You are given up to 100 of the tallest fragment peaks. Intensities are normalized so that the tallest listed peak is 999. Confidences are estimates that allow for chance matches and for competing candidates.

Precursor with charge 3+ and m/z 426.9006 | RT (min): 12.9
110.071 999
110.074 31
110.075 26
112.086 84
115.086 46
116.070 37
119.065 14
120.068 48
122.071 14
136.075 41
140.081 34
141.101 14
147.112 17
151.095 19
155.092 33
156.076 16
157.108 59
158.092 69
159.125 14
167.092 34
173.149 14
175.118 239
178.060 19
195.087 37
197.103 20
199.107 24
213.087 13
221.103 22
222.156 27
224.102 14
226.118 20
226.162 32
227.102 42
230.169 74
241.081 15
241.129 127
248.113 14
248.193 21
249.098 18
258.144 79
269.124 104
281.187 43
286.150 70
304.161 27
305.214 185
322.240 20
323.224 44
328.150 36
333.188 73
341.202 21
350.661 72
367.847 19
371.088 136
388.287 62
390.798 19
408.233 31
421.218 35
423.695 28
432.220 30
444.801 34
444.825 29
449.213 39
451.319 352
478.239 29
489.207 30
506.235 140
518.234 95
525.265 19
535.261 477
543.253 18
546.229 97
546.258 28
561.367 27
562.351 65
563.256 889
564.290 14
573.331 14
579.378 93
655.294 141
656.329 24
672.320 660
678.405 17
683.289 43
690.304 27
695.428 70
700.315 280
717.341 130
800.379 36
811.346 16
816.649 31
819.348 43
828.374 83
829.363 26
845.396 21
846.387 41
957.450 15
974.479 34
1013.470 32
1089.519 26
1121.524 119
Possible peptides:
* REYGGHQK(tmtpro): 0.99
Modifications: a TMTpro tag on K8
Theoretical neutral mass: 1277.6801 Da
Precursor error: -0.1 ppm
Bond coverage: 6 of 7
Order not fixed by the main ion series: R1-E2
Peak annotations: 110.071 immonium H, 112.086 immonium R-NH3, 136.075 immonium Y, 167.092 int. GH-CO, 195.087 int. GH, 226.162 y1++, 269.124 b2-NH3, 286.150 b2, 305.214 tag ion, 350.661 b6++, 449.213 b3, 451.319 y1, 478.239 a4, 489.207 b4-NH3, 506.235 b4, 535.261 a5, 546.229 b5-NH3, 561.367 y2-H2O, 562.351 y2-NH3, 563.256 b5, 579.378 y2, 672.320 a6, 683.289 b6-NH3, 700.315 b6, 800.379 a7, 811.346 b7-NH3, 828.374 b7

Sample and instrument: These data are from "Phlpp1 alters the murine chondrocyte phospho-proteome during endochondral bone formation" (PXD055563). The sample under study is from Mus musculus. Sample conditions: material: chondrocytes; extract: total protein (unenriched); fraction: 02. Digestion of the proteins employed trypsin. Source instrument: Orbitrap Fusion Lumos.